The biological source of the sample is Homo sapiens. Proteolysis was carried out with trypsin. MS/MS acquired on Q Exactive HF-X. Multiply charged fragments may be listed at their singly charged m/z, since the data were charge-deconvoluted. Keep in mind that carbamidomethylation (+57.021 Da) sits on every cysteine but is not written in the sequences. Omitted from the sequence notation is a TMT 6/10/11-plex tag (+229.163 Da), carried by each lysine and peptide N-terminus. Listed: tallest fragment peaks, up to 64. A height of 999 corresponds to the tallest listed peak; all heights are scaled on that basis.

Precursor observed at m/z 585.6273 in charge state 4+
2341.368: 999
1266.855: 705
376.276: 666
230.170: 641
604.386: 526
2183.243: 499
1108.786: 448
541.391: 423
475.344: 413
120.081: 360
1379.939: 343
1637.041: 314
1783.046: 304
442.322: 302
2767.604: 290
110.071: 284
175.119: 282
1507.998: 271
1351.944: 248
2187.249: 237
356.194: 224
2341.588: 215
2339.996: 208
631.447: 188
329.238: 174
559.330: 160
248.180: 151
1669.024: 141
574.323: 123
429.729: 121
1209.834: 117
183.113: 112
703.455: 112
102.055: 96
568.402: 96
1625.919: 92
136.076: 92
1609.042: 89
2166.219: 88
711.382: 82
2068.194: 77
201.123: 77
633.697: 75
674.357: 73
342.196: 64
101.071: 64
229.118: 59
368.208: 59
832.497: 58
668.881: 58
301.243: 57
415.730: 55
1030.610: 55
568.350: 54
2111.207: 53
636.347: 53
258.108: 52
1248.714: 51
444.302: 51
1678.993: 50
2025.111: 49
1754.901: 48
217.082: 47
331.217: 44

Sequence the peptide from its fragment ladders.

The precursor has m/z 585.6273 and charge 4+, which gives a neutral mass of 2338.480 Da.

Reading the y ions from the C-terminus, with water plus a proton (19.018) as the start:
y1 376.276: +357.258 = K(+229.16)
y2 475.344: +99.068 = V
y3 604.386: +129.042 = E
y4 703.455: +99.069 = V
y5 832.497: +129.042 = E
Difference between MH+ and the last y ion: 1506.99 = a gap of unknown composition

With a proton (1.007) as the starting point, the b ladder from the N-terminus reads:
b1 329.238: +328.231 = V with the terminal +229.16
b2 442.322: +113.084 = L/I
b3 541.391: +99.069 = V
b? 1108.786: +567.395 = a gap of unknown composition
b? 1209.834: +101.048 = T
b? 1266.855: +57.021 = G
b? 1379.939: +113.084 = L/I
b? 1507.998: +128.059 = Q
b? 1637.041: +129.043 = E

What the steps support is VLV{567.395}TGLQEVEVK; they leave the rest open. I and L are not distinguished.

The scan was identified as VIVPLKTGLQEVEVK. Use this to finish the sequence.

The gap of 567.395 is PLK(+229.16), calculated 567.395.
Peptide mass: 2338.481 Da (calculated).

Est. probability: 99%
Explained peaks: 101.071 imm Q, 102.055 imm E, 230.170 whole tag, 301.243 a1+, 329.238 b1+, 376.276 y1+, 442.322 b2+, 475.344 y2+, 541.391 b3+, 568.402 internal-PLK, 604.386 y3+, 703.455 y4+, 832.497 y5+, 1108.786 b6+, 1209.834 b7+, 1266.855 b8+, 1351.944 a9+, 1379.939 b9+, 1507.998 b10+, 1609.042 a11+, 1637.041 b11+